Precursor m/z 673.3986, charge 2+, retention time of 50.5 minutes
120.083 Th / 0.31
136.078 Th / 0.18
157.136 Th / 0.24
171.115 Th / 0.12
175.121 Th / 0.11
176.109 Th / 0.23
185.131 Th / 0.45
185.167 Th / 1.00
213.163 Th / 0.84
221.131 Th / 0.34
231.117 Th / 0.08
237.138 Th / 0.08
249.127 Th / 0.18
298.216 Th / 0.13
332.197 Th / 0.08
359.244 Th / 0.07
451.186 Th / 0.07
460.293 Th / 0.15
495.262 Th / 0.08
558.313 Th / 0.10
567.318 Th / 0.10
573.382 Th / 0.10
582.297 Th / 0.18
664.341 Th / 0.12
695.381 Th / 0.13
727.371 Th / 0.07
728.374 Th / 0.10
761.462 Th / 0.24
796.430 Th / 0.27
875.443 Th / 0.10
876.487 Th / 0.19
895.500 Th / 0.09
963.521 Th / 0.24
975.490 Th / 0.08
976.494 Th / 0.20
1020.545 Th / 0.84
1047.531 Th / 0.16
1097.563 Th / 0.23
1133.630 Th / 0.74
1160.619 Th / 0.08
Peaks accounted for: 157.14 -> int AI-CO, 171.12 -> int LG, 175.12 -> y1, 185.13 -> int AI, 185.17 -> a2, 213.16 -> b2, 359.24 -> y3, 460.29 -> y4, 558.31 -> y11-H2O²⁺, 567.32 -> y11²⁺, 573.38 -> y5, 761.46 -> y7, 876.49 -> y8, 963.52 -> y9, 1020.55 -> y10, 1133.63 -> y11
Assignment: LVLGSDSTLTAIR [0.99]
Modifications: none | Calculated monoisotopic mass: 1344.7613 Da | Matched intensity: 61% | Bonds covered: 9 of 12
Another precursor seems to contribute: FTSDVTLSYQGK [z=2] - 249.13 -> b2, 332.20 -> y3, 451.19 -> b4, 495.26 -> y4, 582.30 -> y5, 695.38 -> y6, 796.43 -> y7, 895.50 -> y8, 1097.56 -> y10

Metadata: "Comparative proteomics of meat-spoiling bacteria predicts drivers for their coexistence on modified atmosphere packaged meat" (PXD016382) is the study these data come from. Proteins were cut into peptides with trypsin. Acquisition: HCD on Q Exactive HF-X.